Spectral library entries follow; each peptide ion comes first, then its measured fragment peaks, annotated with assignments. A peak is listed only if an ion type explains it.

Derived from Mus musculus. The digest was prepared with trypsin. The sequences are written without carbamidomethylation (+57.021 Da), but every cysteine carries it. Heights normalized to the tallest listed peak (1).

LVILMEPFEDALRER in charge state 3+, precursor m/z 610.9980
809.916 [1.00] = y13^2
185.165 [0.95] = a2
566.790 [0.93] = y9^2
696.832 [0.88] = y11^2
753.374 [0.87] = y12^2
213.160 [0.74] = b2
227.175 [0.23] = internal-IL
199.180 [0.22] = internal-IL-CO
631.311 [0.21] = y10^2
326.243 [0.19] = b3
175.119 [0.18] = y1
644.384 [0.16] = y5
1115.548 [0.14] = y9-NH3
217.136 [0.14] = internal-LM-CO
322.695 [0.12] = y5^2
622.306 [0.12] = y10-H2O^2
245.130 [0.12] = internal-LM
1132.572 [0.11] = y9
558.277 [0.11] = y9-NH3^2
489.197 [0.10] = internal-PFED
120.081 [0.08] = Imm-F
374.173 [0.08] = internal-LME
859.442 [0.07] = y14^2
261.090 [0.07] = internal-ME
759.407 [0.05] = y6
233.095 [0.05] = internal-ME-CO
742.384 [0.05] = y6-NH3
627.359 [0.05] = y5-NH3
304.161 [0.04] = y2
104.053 [0.04] = Imm-M
871.430 [0.04] = y7-NH3
358.215 [0.04] = internal-ILM
380.209 [0.03] = y6^2
487.259 [0.03] = internal-ILME
1018.497 [0.03] = y8-NH3
1244.594 [0.03] = y10-NH3
112.087 [0.02] = Imm-R-NH3
1114.558 [0.02] = y9-H2O
1035.521 [0.02] = y8
1375.620 [0.02] = y11-NH3
888.452 [0.02] = y7
460.262 [0.02] = y3
744.867 [0.02] = y12-NH3^2
Assignment confidence: very strong

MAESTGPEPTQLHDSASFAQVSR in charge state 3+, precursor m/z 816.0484
822.410 [1.00] = y15^2
963.969 [0.68] = y18^2
203.085 [0.60] = b2
175.090 [0.54] = a2
935.458 [0.50] = y17^2
1204.567 [0.46] = y11
1058.009 [0.30] = y20^2
332.127 [0.29] = b3
1067.510 [0.28] = y10
1014.491 [0.26] = y19^2
952.483 [0.25] = y9
104.053 [0.22] = Imm-M
1317.651 [0.18] = y12
201.087 [0.15] = internal-AE
813.405 [0.14] = y15-H2O^2
227.103 [0.13] = internal-PE
794.414 [0.12] = y7
327.167 [0.12] = internal-PTQ
1643.802 [0.11] = y15
155.081 [0.10] = internal-GP
1122.529 [0.10] = y21^2
560.315 [0.10] = y5
175.117 [0.10] = y1
877.918 [0.10] = y16-H2O^2
602.792 [0.09] = y11^2
102.055 [0.09] = Imm-E
865.459 [0.08] = y8
284.125 [0.08] = internal-GPE
262.151 [0.08] = y2
199.107 [0.07] = internal-PT
361.219 [0.07] = y3
1113.519 [0.07] = y21-H2O^2
288.118 [0.07] = internal-AES
707.390 [0.07] = y6
309.155 [0.07] = internal-PTQ-H2O
773.884 [0.06] = y14^2
1005.487 [0.06] = y19-H2O^2
954.958 [0.06] = y18-H2O^2
419.160 [0.06] = b4
110.072 [0.06] = Imm-H
Assignment confidence: very strong

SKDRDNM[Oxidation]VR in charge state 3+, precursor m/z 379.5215
429.214 [1.00] = y7-CH4SO^2
461.213 [0.56] = y7^2
358.189 [0.28] = p-CH4SO^3
371.701 [0.22] = y6-CH4SO^2
493.263 [0.22] = y8-CH4SO^2
175.119 [0.15] = y1
403.699 [0.10] = y6^2
525.263 [0.10] = y8^2
274.188 [0.09] = y2
471.267 [0.08] = y4-CH4SO
387.161 [0.07] = internal-DRD
301.646 [0.05] = b5^2
350.510 [0.05] = y8^3
216.134 [0.05] = b2
586.290 [0.05] = y5-CH4SO
452.202 [0.04] = y7-H2O^2
516.751 [0.04] = y8-NH3^2
357.223 [0.04] = y3-CH4SO
358.668 [0.04] = b6^2
112.086 [0.03] = Imm-R-NH3
Assignment confidence: very strong

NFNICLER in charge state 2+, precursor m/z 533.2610
804.401 [1.00] = y6
234.123 [0.72] = a2
120.081 [0.68] = Imm-F
577.275 [0.51] = y4
690.358 [0.46] = y5
175.119 [0.37] = y1
262.118 [0.26] = b2
417.243 [0.19] = y3
787.374 [0.13] = y6-NH3
245.092 [0.13] = b2-NH3
376.158 [0.10] = b3
951.469 [0.09] = y7
200.139 [0.08] = internal-NI-CO
304.160 [0.08] = y2
228.134 [0.06] = internal-NI
359.134 [0.06] = b3-NH3
158.092 [0.05] = y1-NH3
560.250 [0.05] = y4-NH3
274.120 [0.04] = internal-IC
133.043 [0.04] = Imm-C(cam)
Assignment confidence: very strong

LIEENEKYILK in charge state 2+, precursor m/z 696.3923
199.180 [1.00] = a2
1165.607 [0.50] = y9
227.175 [0.30] = b2
147.113 [0.27] = y1
129.102 [0.24] = y1-H2O
1019.505 [0.20] = b8
583.308 [0.19] = y9^2
260.197 [0.17] = y2
1036.569 [0.16] = y8
574.303 [0.14] = y9-H2O^2
639.851 [0.14] = y10^2
130.086 [0.13] = y1-NH3
136.076 [0.13] = Imm-Y
907.532 [0.10] = y7
536.345 [0.10] = y4
1132.590 [0.09] = b9
1147.601 [0.07] = y9-H2O
664.449 [0.07] = y5
1001.499 [0.06] = b8-H2O
356.217 [0.05] = b3
215.139 [0.05] = internal-IE-CO
243.134 [0.05] = internal-IE
373.281 [0.05] = y3
518.790 [0.04] = y8^2
793.492 [0.04] = y6
259.092 [0.03] = internal-EE
244.093 [0.03] = internal-EN
355.127 [0.03] = internal-EEN-H2O
102.055 [0.03] = Imm-E
502.182 [0.03] = internal-EENE
373.137 [0.03] = internal-EEN
728.354 [0.03] = b6
Assignment confidence: very strong